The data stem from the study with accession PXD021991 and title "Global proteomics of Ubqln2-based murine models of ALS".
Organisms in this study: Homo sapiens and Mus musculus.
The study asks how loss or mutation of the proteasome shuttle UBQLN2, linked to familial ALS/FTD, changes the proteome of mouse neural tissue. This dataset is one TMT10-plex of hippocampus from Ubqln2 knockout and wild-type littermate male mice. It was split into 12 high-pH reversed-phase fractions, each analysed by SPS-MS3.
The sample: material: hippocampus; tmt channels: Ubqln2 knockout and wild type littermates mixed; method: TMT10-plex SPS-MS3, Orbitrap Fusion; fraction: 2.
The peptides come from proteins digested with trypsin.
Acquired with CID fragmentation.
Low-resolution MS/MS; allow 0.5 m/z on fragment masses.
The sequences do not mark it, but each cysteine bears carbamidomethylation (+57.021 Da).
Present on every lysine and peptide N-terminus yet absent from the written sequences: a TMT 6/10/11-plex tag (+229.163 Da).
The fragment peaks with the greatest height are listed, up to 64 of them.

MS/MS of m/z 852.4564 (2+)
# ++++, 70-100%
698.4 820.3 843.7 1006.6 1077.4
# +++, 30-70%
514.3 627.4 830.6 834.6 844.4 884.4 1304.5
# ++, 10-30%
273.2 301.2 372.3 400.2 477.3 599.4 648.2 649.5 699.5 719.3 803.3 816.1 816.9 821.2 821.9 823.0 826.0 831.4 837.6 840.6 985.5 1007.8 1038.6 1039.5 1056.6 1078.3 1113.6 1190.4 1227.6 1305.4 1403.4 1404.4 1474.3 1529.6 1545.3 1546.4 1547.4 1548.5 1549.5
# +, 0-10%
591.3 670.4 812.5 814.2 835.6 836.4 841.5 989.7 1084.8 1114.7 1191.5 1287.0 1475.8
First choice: AVNLAWTAGNSNTR - 99%
Theoretical neutral mass: 1702.8954 Da; Explained intensity: 68%; Backbone bonds with an ion: 11 of 13; Measured neutral mass: 1702.898 Da
Ion assignments: a1 at 273.2; b1 at 301.2; a2 at 372.3; b2 at 400.2; y4 at 477.3; b3 at 514.3; y5 at 591.3; a4 at 599.4; b4 at 627.4; y6 at 648.2; a5 at 670.4; b5 at 698.4; b5 iso1 at 699.5; y7 at 719.3; y8-NH3 at 803.3; y8 at 820.3; y8 iso1 at 821.2; precursor-H2O 2+ at 843.7; b6 at 884.4; b7 at 985.5; y9 at 1006.6; b8-H2O at 1038.6; b8-NH3 at 1039.5; b8 at 1056.6; y10 at 1077.4; y10 iso1 at 1078.3; b9 at 1113.6; b9 iso1 at 1114.7; y11 at 1190.4; y11 iso1 at 1191.5; b10 at 1227.6; y12 at 1304.5; y12 iso1 at 1305.4; y13 at 1403.4; y13 iso1 at 1404.4; b13 at 1529.6